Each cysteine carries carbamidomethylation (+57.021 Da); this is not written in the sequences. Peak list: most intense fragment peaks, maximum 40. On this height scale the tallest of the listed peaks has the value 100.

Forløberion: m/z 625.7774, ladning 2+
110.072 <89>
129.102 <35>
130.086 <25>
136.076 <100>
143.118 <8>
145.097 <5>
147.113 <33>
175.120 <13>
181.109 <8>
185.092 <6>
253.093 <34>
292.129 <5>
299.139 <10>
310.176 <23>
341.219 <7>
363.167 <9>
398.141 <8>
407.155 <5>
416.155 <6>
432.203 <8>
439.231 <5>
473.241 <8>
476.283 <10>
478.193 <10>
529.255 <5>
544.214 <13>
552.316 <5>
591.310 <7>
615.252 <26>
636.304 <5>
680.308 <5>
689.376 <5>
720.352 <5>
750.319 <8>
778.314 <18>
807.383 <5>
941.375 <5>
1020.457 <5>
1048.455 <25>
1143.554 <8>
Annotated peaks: 147.113: y1 +K; 310.176: y2 +Y; 473.241: y3 +Y; 636.304: y4 +Y; 253.093: b2 +HD; 416.155: b3 +Y; 544.214: b4 +Q; 615.252: b5 +A; 778.314: b6 +Y; 941.375: b7 +Y; 129.102: y1-H2O; 130.086: y1-NH3; 750.319: a6; 292.129: YQ internal; 363.167: YQA internal; 407.155: DYQ internal; 478.193: DYQA internal; 110.072: imm. H; 136.076: imm. Y
Assignment: HDYQAYYYK (confidence 0.99)
Chemical formula: C60H75N13O17
Bond coverage: 7 of 8
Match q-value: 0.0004

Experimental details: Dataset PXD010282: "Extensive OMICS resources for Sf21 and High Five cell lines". Organisms in this study: Spodoptera frugiperda and Trichoplusia ni. Recorded for this sample: strain: Sf21; material: cells; extract: tryptic peptides, high pH reversed-phase prefractionated; method: MaxQuant Andromeda peak list, HCD FTMS. Cleaved with trypsin. Fragment peaks have been charge-reduced to 1+ wherever their charge could be determined.